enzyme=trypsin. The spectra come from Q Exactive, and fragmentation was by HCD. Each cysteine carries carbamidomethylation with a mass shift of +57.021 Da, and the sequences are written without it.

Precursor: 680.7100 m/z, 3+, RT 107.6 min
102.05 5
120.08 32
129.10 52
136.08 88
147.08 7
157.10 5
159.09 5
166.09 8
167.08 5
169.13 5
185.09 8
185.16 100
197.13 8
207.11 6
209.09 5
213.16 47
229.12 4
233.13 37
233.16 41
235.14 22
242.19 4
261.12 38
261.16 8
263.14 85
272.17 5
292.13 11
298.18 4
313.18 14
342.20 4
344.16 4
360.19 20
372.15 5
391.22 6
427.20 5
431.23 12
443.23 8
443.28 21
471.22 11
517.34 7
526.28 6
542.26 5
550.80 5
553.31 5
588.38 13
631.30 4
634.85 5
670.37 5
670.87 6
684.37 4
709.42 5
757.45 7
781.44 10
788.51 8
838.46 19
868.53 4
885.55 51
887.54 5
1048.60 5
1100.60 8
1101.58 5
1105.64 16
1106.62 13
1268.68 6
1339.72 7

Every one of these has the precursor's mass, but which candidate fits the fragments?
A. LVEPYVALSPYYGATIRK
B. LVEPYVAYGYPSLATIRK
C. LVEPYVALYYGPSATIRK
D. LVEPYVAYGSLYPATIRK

B = LVEPYVAYGYPSLATIRK.

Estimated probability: 99%
Interpreted peaks: y4 (517.34); y5 (588.38); y7 (788.51); y8 (885.55); y8++ (443.28); y9 (1048.60); y10 (1105.64); y10++ (553.31); y11 (1268.68); y11++ (634.85); y12 (1339.72); y12++ (670.37); b2 (213.16); b3 (342.20); y1-H2O (129.10); y8-NH3 (868.53); a2 (185.16); int. AYG (292.13); int. PSL (298.18); int. PYV (360.19); int. PYVA (431.23); imm E (102.05); imm Y (136.08); y12++ iso1 (670.87)